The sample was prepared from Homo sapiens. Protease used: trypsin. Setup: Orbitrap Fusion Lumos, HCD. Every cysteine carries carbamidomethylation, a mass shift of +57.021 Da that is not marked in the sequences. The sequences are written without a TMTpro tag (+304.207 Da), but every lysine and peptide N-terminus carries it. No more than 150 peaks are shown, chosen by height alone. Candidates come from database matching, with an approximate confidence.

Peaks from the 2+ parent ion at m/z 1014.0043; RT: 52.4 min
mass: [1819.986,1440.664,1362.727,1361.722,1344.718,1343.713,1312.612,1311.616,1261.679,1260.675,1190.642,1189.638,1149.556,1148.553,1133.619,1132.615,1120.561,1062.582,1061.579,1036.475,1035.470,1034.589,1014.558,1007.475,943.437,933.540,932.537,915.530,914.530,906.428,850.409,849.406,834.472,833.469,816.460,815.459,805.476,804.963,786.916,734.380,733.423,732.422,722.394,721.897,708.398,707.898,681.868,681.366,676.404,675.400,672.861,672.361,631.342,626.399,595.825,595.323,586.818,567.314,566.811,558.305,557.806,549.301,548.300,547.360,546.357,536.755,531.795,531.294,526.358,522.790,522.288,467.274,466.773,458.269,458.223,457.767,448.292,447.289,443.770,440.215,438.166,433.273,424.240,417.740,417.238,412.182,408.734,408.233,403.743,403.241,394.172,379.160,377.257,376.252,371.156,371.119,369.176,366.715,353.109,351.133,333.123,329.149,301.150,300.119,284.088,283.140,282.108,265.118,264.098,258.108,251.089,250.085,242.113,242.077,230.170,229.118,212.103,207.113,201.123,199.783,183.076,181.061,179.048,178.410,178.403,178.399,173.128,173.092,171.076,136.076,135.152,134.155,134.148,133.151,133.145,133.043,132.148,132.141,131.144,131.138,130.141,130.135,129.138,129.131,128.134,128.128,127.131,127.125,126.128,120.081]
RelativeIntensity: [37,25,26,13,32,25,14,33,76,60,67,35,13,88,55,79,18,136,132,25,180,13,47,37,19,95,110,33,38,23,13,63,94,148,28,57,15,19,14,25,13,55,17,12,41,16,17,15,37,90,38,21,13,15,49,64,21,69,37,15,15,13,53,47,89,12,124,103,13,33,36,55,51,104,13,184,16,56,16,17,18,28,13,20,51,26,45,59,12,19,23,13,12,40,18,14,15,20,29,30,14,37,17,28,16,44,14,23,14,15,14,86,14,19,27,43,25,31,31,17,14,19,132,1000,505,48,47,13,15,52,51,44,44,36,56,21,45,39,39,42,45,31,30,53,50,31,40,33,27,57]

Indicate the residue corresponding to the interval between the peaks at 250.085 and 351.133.
A difference of 101.048 is observed; it matches threonine (T), residue mass 101.048.

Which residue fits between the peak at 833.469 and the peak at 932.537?
Gap of 99.068 observed, consistent with residue mass 99.068 for valine (V).

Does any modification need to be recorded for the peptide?
Negative.

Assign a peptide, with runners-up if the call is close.
AAVEGTVEAGATVESTAC (prob. 99%)

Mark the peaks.
179.048 y1, 250.085 y2, 351.133 y3, 438.166 y4, 376.252 b1, 447.289 b2, 546.357 b3, 675.400 b4, 732.422 b5, 833.469 b6, 932.537 b7, 1061.579 b8, 1132.615 b9, 1189.638 b10, 1260.675 b11, 1361.722 b12, 333.123 y3-H2O, 815.459 b6-H2O, 914.530 b7-H2O, 1343.713 b12-H2O, 805.476 a6, 258.108 internal EAG, 301.150 internal AGAT, 133.043 Imm-C(cam), 126.128 reporter, 127.125 reporter, 127.131 reporter, 128.128 reporter, 128.134 reporter, 129.131 reporter, 129.138 reporter, 130.135 reporter, 130.141 reporter, 131.138 reporter, 131.144 reporter, 132.141 reporter, 132.148 reporter, 133.145 reporter, 133.151 reporter, 134.148 reporter, 134.155 reporter, 135.152 reporter, 251.089 y2+i, 377.257 b1+i, 448.292 b2+i, 547.360 b3+i, 676.404 b4+i, 733.423 b5+i, 816.460 b6-H2O+i, 834.472 b6+i, 915.530 b7-H2O+i, 933.540 b7+i, 1062.582 b8+i, 1133.619 b9+i, 1261.679 b11+i, 1344.718 b12-H2O+i

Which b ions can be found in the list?
b1, b2, b3, b4, b5, b6, b7, b8, b9, b10, b11 and b12.